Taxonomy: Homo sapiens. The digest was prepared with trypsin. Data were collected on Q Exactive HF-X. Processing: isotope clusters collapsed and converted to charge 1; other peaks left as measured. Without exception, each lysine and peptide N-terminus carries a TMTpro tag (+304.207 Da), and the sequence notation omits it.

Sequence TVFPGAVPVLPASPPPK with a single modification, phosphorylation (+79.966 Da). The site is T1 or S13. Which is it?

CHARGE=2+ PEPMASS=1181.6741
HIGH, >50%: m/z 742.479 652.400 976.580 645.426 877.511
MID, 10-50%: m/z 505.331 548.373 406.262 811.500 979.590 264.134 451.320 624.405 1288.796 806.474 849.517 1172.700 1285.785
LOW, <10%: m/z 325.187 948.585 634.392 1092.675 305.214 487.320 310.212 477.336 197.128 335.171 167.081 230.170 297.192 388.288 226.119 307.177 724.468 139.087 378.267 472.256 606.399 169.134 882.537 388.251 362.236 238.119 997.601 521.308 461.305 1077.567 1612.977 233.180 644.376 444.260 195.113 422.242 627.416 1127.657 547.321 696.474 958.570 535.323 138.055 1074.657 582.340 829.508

Take b3 at 652.400, b6 at 877.511 and b7 at 976.580: this evidence fits S13 and not T1. The modified site is S13, giving TVFPGAVPVLPAS(ph)PPPK.

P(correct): 99%
Assignments: y1 451.320, y2 548.373, y3 645.426, y4 742.479, y7 1077.567, b1 406.262, b2 505.331, b3 652.400, b5 806.474, b6 877.511, b7 976.580, b9 1172.700, b10 1285.785, y3-18 627.416, y4-18 724.468, y5-98 811.500, y6-98 882.537, y7-98 979.590, y8-98 1092.675, y10-98 1288.796, y14-98 1612.977, b2-18 487.320, b3-18 634.392, b7-18 958.570, a1 378.267, a2 477.336, a3 624.405, a6 849.517, a7 948.585, int. VP-28 169.134, int. PP 195.113, int. VP 197.128, int. PGA 226.119, int. PVL 310.212, int. PGAV 325.187, int. PGAVP 422.242, int. PGAVPV 521.308, intact tag 305.214